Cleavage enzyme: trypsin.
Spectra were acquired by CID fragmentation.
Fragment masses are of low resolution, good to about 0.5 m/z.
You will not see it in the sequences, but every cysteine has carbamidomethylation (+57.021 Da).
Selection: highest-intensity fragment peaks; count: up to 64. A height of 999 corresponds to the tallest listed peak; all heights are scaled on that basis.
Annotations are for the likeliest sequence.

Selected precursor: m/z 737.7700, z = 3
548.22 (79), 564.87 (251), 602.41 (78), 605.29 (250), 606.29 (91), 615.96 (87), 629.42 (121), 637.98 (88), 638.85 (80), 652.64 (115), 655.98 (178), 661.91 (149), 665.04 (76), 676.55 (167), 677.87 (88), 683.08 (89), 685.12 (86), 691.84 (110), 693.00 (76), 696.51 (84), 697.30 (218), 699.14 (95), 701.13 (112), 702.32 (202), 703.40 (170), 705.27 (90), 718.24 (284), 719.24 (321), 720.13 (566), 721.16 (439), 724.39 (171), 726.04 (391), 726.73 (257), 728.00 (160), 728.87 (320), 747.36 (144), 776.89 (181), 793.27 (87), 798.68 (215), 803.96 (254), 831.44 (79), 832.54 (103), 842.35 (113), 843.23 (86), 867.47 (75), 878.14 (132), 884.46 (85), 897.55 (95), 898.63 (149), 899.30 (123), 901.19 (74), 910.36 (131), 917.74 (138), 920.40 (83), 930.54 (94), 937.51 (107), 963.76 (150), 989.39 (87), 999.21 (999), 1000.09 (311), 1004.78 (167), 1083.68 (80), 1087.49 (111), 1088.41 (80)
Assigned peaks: 548.22 y_6, 564.87 y_12++, 605.29 y_7, 606.29 y_7 13C, 718.24 y_8, 720.13 y_15-H2O++, 728.87 y_15++, 747.36 b_14++, 793.27 y_16++, 803.96 b_15++, 831.44 y_9, 832.54 b_16++, 842.35 b_8 or y_17++, 878.14 y_18++, 930.54 y_10, 937.51 b_9-H2O, 999.21 y_20++, 1004.78 b_20++, 1083.68 b_10
Putative IDs:
1. TLLEAVQSIKPTVLIGTSGVGK (confident, 99%)
Precursor error: -0.2 ppm
Explained intensity: 39%
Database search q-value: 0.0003
Residues the ladder does not order: T1-L2, L3-E4, A5-V6, S8-K10, P11-T12, T17-V20, G21-K22